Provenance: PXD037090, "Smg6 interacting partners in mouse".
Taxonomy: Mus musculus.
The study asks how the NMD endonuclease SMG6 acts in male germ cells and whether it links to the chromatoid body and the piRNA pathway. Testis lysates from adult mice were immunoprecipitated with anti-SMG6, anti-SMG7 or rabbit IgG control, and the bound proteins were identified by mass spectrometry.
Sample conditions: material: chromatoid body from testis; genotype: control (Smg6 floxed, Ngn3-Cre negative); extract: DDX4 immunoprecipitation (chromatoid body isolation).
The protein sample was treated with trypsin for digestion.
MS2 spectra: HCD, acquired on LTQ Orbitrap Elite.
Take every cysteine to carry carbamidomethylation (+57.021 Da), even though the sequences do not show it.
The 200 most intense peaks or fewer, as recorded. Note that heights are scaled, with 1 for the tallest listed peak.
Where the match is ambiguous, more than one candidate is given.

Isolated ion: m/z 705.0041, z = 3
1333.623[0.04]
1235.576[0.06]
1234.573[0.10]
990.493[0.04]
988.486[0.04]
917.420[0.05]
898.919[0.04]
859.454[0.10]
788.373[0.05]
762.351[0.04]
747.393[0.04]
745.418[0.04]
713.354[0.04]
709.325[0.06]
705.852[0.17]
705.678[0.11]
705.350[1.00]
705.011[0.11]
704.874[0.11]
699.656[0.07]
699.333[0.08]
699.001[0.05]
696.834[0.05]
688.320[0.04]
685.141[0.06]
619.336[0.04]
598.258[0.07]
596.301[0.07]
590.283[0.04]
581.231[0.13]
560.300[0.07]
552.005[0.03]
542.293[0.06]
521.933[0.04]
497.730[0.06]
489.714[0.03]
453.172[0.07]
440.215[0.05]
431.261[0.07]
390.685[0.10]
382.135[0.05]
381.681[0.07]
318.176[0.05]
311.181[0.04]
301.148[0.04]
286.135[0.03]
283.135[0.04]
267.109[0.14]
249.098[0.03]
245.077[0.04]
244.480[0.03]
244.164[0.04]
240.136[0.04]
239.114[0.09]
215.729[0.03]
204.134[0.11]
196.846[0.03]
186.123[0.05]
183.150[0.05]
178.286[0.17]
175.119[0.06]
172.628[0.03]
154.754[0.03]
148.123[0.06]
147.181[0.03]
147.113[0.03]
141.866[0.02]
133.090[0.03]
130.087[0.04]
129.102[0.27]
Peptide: HEDAQKAVDEMNGKELNGK
Conf.: confident
Modifications: none | Elemental formula: C86H141N27O33S | Precursor error: -0.1 ppm | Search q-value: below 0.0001 | Precursor neutral mass: 2111.990 Da | Order not fixed by the main ion series: G13-K14
Identified fragments:
y1	147.113
y2	204.134
y3	318.176
y4	431.261
y5	560.300
y7	745.418
y8	859.454
y9	990.493
y11	1234.573
y12	1333.623
y18++	988.486
b2	267.109
b3	382.135
b4	453.172
b5	581.231
b6	709.325
b7++	390.685
b8++	440.215
b9++	497.730
y1-H2O	129.102
y1-NH3	130.087
y2-H2O	186.123
y3-NH3	301.148
y5-H2O	542.293
b2-H2O	249.098
b7-H2O	762.351
b7-H2O++	381.681
a2	239.114
precursor-H2O+++	699.001
precursor-NH3+++	699.333
internal ED	245.077
y11 M+1	1235.576